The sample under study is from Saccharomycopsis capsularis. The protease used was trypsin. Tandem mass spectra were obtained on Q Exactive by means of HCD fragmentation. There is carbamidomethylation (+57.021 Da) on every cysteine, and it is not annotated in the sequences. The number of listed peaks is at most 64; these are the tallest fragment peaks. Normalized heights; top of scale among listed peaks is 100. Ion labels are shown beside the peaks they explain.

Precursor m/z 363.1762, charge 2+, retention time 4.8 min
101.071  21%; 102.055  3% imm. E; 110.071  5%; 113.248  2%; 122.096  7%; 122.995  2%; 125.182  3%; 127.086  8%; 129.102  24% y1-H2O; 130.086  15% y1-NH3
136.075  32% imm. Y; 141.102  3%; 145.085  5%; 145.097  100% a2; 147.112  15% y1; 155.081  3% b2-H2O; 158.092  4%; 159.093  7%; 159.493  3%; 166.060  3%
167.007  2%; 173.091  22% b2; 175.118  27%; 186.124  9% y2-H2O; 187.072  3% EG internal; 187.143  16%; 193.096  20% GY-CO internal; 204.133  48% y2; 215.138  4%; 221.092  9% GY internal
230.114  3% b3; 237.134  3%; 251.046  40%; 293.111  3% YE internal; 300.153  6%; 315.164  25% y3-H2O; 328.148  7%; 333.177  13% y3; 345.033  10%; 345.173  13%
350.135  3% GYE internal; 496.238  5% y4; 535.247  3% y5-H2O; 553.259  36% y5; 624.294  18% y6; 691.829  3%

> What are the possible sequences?
#1 TAGYEGK | secure

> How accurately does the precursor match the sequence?
Error in ppm: -1.8 (calculated m/z 363.1769).